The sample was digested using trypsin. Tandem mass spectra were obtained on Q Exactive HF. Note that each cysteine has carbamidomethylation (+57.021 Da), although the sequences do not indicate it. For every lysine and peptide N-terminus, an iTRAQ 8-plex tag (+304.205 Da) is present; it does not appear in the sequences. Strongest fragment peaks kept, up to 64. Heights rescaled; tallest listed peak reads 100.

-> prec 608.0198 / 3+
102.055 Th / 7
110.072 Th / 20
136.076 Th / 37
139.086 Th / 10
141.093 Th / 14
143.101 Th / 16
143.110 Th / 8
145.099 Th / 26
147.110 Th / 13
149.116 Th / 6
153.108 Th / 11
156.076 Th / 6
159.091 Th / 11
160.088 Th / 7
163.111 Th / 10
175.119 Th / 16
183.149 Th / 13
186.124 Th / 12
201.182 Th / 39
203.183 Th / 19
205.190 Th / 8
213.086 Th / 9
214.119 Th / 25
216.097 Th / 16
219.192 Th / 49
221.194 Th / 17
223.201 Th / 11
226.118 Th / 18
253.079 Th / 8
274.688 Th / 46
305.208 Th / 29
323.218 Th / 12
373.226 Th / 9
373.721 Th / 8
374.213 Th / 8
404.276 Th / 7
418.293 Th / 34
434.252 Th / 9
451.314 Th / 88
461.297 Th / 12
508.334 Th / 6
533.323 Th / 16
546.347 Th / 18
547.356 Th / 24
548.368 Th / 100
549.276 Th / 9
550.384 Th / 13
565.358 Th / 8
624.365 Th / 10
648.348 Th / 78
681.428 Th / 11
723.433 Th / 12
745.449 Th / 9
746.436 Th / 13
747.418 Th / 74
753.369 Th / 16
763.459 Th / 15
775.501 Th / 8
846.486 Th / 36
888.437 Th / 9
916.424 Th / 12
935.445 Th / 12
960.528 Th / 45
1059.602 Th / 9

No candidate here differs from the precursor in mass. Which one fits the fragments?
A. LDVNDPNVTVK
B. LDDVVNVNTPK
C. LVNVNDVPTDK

The answer is B. Matched b and y ions: 5 for A, 11 for B and 2 for C.

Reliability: confident, 99%
Explained peaks: 186.124 internal VN-CO, 214.119 internal VN, 216.097 internal NT, 274.688 y2(2+), 373.226 y4-H2O(2+), 373.721 y4-NH3(2+), 418.293 b1, 451.314 y1, 533.323 b2, 548.368 y2, 648.348 b3, 745.449 y4-H2O, 746.436 y4-NH3, 747.418 b4, 763.459 y4, 846.486 b5, 960.528 b6, 1059.602 b7